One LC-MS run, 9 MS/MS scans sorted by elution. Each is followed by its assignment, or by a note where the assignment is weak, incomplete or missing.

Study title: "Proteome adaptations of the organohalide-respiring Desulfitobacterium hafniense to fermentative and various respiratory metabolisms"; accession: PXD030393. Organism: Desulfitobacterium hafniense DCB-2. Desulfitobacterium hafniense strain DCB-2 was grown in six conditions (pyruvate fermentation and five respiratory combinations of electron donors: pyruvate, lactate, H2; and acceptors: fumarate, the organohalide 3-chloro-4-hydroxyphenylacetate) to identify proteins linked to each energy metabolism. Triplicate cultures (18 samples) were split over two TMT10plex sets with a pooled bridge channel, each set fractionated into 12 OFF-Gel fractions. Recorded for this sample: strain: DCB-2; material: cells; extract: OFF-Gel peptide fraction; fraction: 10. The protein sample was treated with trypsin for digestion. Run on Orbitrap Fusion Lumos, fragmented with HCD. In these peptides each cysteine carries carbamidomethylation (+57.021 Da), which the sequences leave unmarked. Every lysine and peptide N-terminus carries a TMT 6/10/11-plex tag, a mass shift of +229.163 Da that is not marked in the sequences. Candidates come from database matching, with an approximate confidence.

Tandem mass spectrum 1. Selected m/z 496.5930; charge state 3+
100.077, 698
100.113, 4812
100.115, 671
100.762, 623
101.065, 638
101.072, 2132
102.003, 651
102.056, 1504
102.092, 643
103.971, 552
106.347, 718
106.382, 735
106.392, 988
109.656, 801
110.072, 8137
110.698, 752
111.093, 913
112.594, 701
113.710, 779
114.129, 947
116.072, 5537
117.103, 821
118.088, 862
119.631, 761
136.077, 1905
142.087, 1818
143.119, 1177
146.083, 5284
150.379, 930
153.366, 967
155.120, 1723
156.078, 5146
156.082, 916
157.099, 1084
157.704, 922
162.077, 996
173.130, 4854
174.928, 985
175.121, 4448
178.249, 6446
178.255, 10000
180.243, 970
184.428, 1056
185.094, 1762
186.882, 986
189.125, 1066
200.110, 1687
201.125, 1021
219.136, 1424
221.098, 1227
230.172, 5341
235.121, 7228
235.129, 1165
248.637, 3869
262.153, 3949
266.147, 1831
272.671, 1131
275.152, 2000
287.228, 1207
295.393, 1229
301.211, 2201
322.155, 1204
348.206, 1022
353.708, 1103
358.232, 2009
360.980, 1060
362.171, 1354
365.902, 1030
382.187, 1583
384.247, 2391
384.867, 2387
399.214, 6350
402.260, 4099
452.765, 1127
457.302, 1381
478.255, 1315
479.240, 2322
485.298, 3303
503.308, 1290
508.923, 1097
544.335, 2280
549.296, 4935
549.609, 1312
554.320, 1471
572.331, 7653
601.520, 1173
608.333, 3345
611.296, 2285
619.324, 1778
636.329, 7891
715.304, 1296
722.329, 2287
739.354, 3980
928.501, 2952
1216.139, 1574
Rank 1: ATM(+15.99)SLQDPHSR 99%
Bonds covered: 10 of 10
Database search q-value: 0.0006
Identified fragments: 101.072 = immonium Q, 110.072 = immonium H, 175.121 = y1, 200.110 = y3++, 230.172 = intact tag, 248.637 = y4++, 262.153 = y2, 301.211 = b1, 322.155 = internal PHS, 382.187 = y3-NH3, 384.247 = b2-H2O, 399.214 = y3, 402.260 = b2, 478.255 = y4-H2O, 479.240 = y4-NH3, 485.298 = b3-CH4SO, 549.296 = b3, 572.331 = b4-CH4SO, 608.333 = a4, 611.296 = y5, 636.329 = b4, 722.329 = y6-NH3, 739.354 = y6, 928.501 = b7-CH4SO

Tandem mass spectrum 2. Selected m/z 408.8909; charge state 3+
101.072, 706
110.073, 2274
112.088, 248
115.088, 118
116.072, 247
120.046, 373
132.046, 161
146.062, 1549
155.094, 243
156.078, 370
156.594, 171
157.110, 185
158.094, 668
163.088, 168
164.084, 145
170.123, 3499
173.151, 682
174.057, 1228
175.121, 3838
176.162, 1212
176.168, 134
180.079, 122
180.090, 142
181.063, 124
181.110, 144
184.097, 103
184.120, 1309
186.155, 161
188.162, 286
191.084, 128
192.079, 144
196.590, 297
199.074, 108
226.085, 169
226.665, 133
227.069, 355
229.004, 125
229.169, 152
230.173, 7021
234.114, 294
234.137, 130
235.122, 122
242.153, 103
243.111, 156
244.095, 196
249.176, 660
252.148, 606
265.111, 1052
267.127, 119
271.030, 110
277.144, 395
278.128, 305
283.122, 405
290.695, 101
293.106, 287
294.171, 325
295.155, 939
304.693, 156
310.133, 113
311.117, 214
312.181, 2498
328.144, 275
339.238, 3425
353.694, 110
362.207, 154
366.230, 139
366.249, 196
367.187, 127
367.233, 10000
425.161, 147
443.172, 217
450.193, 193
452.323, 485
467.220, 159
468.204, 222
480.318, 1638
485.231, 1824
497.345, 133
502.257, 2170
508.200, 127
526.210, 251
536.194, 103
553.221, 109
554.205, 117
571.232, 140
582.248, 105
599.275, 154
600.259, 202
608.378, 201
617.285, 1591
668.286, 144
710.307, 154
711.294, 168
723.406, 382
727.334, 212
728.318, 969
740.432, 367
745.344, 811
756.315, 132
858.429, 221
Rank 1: HLQDW(+3.99)HR 90%
Bonds covered: 6 of 6
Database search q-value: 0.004
Identified fragments: 101.072 = immonium Q, 110.073 = immonium H, 112.088 = immonium R-NH3, 156.594 = y2++, 157.110 = y1-H2O, 158.094 = y1-NH3, 175.121 = y1, 184.120 = b1++, 230.173 = intact tag, 242.153 = internal LQ, 244.095 = internal QD, 294.171 = y2-H2O, 295.155 = y2-NH3, 304.693 = b3++, 312.181 = y2, 328.144 = internal W(+3.99)H, 339.238 = a1, 353.694 = b4-NH3++, 362.207 = b4++, 367.233 = b1, 443.172 = internal DW(+3.99)H, 452.323 = a2, 480.318 = b2, 485.231 = y3-NH3, 502.257 = y3, 571.232 = internal QDW(+3.99)H, 599.275 = y4-H2O, 600.259 = y4-NH3, 608.378 = b3, 617.285 = y4, 723.406 = b4, 727.334 = y5-H2O, 728.318 = y5-NH3, 745.344 = y5, 858.429 = y6

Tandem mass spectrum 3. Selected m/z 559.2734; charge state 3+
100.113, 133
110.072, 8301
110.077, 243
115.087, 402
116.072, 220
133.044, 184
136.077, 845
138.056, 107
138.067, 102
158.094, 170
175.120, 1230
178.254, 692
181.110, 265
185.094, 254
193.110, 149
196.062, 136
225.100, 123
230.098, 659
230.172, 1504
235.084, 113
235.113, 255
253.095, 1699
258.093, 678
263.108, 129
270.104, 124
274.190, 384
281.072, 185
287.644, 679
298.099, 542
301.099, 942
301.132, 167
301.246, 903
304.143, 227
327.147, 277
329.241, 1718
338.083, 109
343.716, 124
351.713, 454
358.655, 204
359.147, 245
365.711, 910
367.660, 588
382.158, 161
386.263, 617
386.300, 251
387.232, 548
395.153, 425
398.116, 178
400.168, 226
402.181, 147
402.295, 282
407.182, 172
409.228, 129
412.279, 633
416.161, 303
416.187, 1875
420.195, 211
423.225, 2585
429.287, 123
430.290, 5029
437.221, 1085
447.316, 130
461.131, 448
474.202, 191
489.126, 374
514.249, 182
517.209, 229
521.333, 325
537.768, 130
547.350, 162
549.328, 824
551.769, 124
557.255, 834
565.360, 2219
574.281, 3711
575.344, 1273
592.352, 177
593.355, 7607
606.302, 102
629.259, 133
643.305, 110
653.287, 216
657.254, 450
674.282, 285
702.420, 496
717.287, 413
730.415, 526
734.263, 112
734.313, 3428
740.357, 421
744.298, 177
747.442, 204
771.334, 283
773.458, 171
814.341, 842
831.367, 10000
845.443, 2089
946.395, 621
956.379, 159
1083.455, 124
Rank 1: VTYHDPCHM(+31.99)VR 90%
Bonds covered: 10 of 10
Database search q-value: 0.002
Identified fragments: 110.072 = immonium H, 133.044 = immonium C(cam), 136.077 = immonium Y, 158.094 = y1-NH3, 175.120 = y1, 225.100 = internal HD-CO, 230.098 = internal PC-CO, 230.172 = intact tag, 235.113 = internal M(+31.99)V-CO, 253.095 = internal HD, 258.093 = internal PC, 263.108 = internal M(+31.99)V, 270.104 = internal CH-CO, 274.190 = y2, 287.644 = y4++, 298.099 = internal CH, 301.099 = internal HM(+31.99), 301.132 = internal YH, 301.246 = a1, 329.241 = b1, 359.147 = y5-NH3++, 365.711 = b4++, 367.660 = y5++, 395.153 = internal PCH, 400.168 = internal HM(+31.99)V, 402.181 = internal TYH, 402.295 = a2, 412.279 = b2-H2O, 416.161 = internal YHD, 416.187 = y6++, 420.195 = y3-NH3, 423.225 = b5++, 430.290 = b2, 437.221 = y3, 461.131 = internal CHM(+31.99), 517.209 = internal TYHD, 551.769 = b7++, 557.255 = y4-NH3, 565.360 = a3, 574.281 = y4, 575.344 = b3-H2O, 593.355 = b3, 657.254 = internal PCHM(+31.99)V, 674.282 = y10++, 702.420 = a4, 717.287 = y5-NH3, 730.415 = b4, 734.313 = y5, 814.341 = y6-NH3, 831.367 = y6, 845.443 = b5, 946.395 = y7, 1083.455 = y8

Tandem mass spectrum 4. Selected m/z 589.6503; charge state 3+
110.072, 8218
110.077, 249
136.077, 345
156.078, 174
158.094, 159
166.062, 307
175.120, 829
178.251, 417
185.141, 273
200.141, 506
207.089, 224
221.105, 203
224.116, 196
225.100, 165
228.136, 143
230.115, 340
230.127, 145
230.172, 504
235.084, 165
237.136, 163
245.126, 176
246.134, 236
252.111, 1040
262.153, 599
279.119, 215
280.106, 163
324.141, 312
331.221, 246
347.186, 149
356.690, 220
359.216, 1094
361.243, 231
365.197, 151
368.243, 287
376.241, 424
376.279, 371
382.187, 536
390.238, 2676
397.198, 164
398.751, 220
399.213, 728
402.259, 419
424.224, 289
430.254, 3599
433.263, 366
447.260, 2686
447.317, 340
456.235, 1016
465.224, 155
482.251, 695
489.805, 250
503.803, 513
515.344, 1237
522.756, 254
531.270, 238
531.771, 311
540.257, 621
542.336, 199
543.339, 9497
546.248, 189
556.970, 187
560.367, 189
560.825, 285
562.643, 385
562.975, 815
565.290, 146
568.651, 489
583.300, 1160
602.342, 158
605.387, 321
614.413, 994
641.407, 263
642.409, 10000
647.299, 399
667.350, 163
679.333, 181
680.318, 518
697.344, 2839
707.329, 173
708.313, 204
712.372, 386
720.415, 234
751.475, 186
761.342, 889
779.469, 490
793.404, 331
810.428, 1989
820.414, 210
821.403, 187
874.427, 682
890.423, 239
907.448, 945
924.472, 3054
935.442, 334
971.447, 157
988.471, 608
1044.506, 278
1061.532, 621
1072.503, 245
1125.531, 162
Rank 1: EALVHNLNTM(+15.99)HSR 99%
Bonds covered: 12 of 12
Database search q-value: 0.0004
Identified fragments: 110.072 = immonium H, 158.094 = y1-NH3, 175.120 = y1, 200.141 = internal NL-CO, 207.089 = internal HS-H2O, 224.116 = internal HN-CO, 225.100 = internal HS, 228.136 = internal NL, 230.172 = intact tag, 237.136 = internal VH, 245.126 = y2-NH3, 252.111 = internal HN, 262.153 = y2, 331.221 = a1, 359.216 = b1, 365.197 = internal HNL, 382.187 = y3-NH3, 390.238 = b5++, 399.213 = y3, 402.259 = a2, 430.254 = b2, 447.260 = b6++, 482.251 = y4-CH4SO, 503.803 = b7++, 515.344 = a3, 543.339 = b3, 546.248 = y4, 560.825 = b8++, 583.300 = y5-CH4SO, 602.342 = b9-H2O++, 614.413 = a4, 642.409 = b4, 647.299 = y5, 697.344 = y6-CH4SO, 751.475 = a5, 761.342 = y6, 779.469 = b5, 810.428 = y7-CH4SO, 874.427 = y7, 924.472 = y8-CH4SO, 971.447 = y8-NH3, 988.471 = y8, 1061.532 = y9-CH4SO, 1125.531 = y9

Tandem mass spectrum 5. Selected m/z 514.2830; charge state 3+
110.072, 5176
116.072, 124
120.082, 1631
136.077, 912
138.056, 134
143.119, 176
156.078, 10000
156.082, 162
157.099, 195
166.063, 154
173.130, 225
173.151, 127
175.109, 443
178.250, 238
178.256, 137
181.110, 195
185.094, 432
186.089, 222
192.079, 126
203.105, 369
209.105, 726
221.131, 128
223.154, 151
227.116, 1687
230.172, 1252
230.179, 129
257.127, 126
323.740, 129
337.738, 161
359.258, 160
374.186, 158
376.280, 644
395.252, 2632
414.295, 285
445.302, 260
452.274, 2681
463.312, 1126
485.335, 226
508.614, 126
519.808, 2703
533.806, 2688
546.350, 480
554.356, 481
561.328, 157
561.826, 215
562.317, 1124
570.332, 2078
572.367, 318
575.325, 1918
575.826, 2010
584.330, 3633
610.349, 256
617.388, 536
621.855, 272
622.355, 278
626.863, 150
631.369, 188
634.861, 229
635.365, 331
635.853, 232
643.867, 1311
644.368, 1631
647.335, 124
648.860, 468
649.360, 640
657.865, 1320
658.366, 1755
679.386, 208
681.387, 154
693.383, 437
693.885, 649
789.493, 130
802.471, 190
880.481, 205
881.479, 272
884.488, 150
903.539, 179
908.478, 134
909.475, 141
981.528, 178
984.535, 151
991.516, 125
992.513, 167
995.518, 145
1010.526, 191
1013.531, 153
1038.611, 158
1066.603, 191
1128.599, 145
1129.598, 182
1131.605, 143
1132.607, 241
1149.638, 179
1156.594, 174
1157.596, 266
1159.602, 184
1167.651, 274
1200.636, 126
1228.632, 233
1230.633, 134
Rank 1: SKDNYTFAH 99%
Bonds covered: 7 of 8
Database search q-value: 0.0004
Identified fragments: 110.072 = immonium H, 120.082 = immonium F, 136.077 = immonium Y, 156.078 = y1, 209.105 = y2-H2O, 227.116 = y2, 230.172 = intact tag, 337.738 = b2++, 374.186 = y3, 395.252 = b3++, 452.274 = b4++, 533.806 = b5++, 575.325 = b6-H2O++, 575.826 = b6-H2O++ isotope, 584.330 = b6++, 648.860 = b7-H2O++, 649.360 = b7-H2O++ isotope, 657.865 = b7++, 658.366 = b7++ isotope, 693.383 = b8++, 693.885 = b8++ isotope, 789.493 = b3, 903.539 = b4, 1038.611 = a5, 1066.603 = b5, 1149.638 = b6-H2O, 1167.651 = b6

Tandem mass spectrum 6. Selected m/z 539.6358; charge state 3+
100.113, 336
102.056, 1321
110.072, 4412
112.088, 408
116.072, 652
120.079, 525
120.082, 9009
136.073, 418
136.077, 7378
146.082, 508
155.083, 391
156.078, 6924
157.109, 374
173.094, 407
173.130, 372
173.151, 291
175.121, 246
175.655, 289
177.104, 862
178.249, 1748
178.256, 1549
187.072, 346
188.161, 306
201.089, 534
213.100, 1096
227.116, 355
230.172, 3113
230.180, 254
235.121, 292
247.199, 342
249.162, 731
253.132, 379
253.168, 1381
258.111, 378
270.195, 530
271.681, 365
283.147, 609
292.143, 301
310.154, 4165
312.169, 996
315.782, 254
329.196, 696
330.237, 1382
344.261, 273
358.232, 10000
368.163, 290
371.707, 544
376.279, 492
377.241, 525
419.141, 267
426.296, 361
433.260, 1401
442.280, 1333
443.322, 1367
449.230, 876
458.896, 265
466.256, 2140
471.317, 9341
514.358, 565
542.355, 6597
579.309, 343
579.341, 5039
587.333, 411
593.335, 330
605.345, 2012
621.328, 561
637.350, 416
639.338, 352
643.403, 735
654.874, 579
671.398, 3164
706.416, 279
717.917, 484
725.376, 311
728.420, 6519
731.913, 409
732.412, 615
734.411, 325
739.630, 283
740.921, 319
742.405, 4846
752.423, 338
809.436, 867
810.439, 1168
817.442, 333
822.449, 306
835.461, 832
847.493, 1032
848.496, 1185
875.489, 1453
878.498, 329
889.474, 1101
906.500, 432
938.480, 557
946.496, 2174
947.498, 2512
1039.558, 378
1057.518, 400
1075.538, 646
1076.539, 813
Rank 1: QLAEGFYIRPGH 99%
Bonds covered: 11 of 11
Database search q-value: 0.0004
Identified fragments: 102.056 = immonium E, 110.072 = immonium H, 112.088 = immonium R-NH3, 120.082 = immonium F, 136.077 = immonium Y, 155.083 = internal PG, 156.078 = y1, 173.094 = internal AE-CO, 187.072 = internal EG, 201.089 = internal AE, 213.100 = y2, 230.172 = intact tag, 258.111 = internal AEG, 270.195 = internal IR, 292.143 = y3-H2O, 310.154 = y3, 330.237 = a1, 358.232 = b1, 368.163 = internal GFY, 371.707 = y6++, 433.260 = internal YIR, 443.322 = a2, 449.230 = y4-NH3, 466.256 = y4, 471.317 = b2, 514.358 = a3, 542.355 = b3, 579.341 = y5, 621.328 = y11-H2O++, 643.403 = a4, 671.398 = b4, 725.376 = y6-NH3, 728.420 = b5, 742.405 = y6, 847.493 = a6, 875.489 = b6, 889.474 = y7, 946.496 = y8, 947.498 = y8 isotope, 1075.538 = y9, 1076.539 = y9 isotope

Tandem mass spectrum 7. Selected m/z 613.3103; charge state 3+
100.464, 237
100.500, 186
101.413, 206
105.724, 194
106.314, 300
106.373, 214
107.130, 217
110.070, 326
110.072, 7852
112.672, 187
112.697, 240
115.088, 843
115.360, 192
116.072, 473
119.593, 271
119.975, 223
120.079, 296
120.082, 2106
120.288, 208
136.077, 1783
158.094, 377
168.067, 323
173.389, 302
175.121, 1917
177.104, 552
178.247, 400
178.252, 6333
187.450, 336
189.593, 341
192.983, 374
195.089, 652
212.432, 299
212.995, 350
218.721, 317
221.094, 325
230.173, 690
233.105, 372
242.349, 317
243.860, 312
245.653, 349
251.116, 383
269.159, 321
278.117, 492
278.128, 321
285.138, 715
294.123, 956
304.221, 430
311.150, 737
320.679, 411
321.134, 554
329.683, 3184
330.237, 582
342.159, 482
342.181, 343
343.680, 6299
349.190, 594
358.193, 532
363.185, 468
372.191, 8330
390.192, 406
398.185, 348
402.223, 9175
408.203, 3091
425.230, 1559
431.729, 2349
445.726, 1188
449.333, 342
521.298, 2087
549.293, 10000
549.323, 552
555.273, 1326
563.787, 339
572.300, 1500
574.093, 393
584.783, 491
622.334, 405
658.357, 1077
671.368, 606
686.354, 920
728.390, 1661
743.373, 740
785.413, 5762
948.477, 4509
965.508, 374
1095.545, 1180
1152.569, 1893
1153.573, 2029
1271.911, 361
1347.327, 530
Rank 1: GDFHGFYGGVFPH(+15.99)R 65%; or GDFHGFYGGVFP(+15.99)HR 5%
The site of the modification is ambiguous.
Identified fragments for the first candidate: 110.072 = immonium H, 120.082 = immonium F, 136.077 = immonium Y, 158.094 = y1-NH3, 175.121 = y1, 195.089 = internal HG, 221.094 = internal YG, 230.173 = intact tag, 251.116 = internal PH(+15.99), 278.117 = internal YGG, 285.138 = internal FH, 311.150 = y2-NH3, 342.159 = internal FHG, 343.680 = b4++, 363.185 = b5-H2O++, 372.191 = b5++, 398.185 = internal FPH(+15.99), 402.223 = b2, 408.203 = y3-NH3, 425.230 = y3, 445.726 = b6++, 521.298 = a3, 549.293 = b3, 555.273 = y4-NH3, 572.300 = y4, 658.357 = a4, 671.368 = y5, 686.354 = b4, 728.390 = y6, 743.373 = b5, 785.413 = y7, 948.477 = y8, 1095.545 = y9, 1152.569 = y10, 1153.573 = y10 isotope

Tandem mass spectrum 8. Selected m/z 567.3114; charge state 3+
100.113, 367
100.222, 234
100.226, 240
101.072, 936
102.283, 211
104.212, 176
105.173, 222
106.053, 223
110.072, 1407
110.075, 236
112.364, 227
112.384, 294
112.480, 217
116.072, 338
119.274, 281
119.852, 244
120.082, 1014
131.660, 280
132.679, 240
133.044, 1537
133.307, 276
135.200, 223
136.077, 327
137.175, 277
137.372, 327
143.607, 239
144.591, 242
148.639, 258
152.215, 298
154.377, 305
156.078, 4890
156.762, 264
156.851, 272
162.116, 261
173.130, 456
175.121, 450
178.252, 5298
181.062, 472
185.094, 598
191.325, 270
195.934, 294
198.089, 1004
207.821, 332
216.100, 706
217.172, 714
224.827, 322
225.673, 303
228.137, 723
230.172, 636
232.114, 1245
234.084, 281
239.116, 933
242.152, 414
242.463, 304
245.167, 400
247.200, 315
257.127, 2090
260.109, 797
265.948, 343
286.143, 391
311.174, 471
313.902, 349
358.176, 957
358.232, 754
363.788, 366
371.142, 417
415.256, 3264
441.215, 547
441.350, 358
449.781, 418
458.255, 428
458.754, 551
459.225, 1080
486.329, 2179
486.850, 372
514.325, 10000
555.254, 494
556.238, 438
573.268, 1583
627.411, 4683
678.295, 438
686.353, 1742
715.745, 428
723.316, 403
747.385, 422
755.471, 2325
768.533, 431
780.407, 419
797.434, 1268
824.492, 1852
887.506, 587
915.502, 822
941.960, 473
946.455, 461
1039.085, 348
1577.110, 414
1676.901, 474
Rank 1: QGVIQCVLNTTTH 99%
Bonds covered: 12 of 12
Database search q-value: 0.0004
Identified fragments: 101.072 = immonium Q, 110.072 = immonium H, 133.044 = immonium C(cam), 156.078 = y1, 198.089 = internal NT-H2O, 216.100 = internal NT, 228.137 = internal LN, 230.172 = intact tag, 232.114 = internal CV-CO, 239.116 = y2-H2O, 242.152 = internal IQ, 257.127 = y2, 260.109 = internal CV, 358.176 = y3, 358.232 = b1, 415.256 = b2, 441.215 = y4-H2O, 459.225 = y4, 486.329 = a3, 514.325 = b3, 555.254 = y5-H2O, 556.238 = y5-NH3, 573.268 = y5, 627.411 = b4, 686.353 = y6, 755.471 = b5, 887.506 = a6, 915.502 = b6

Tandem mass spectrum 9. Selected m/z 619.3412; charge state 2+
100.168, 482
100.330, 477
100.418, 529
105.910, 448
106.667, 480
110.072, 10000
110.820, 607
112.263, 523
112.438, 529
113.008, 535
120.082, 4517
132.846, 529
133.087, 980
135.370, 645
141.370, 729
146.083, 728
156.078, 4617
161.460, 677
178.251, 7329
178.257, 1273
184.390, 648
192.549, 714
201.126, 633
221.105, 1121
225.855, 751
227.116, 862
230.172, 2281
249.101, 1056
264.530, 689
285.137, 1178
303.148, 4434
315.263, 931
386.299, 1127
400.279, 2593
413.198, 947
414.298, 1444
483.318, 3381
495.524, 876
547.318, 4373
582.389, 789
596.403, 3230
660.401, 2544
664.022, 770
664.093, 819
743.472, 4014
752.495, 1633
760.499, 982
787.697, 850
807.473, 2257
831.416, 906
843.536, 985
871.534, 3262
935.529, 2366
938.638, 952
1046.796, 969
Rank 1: IGM(+15.99)IFQHF 98%
Bonds covered: 5 of 7
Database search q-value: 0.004
Identified fragments: 110.072 = immonium H, 120.082 = immonium F, 230.172 = intact tag, 285.137 = y2-H2O, 303.148 = y2, 315.263 = a1, 400.279 = b2, 413.198 = y3-H2O, 483.318 = b3-CH4SO, 547.318 = b3, 596.403 = b4-CH4SO, 660.401 = b4, 743.472 = b5-CH4SO, 807.473 = b5, 871.534 = b6-CH4SO, 935.529 = b6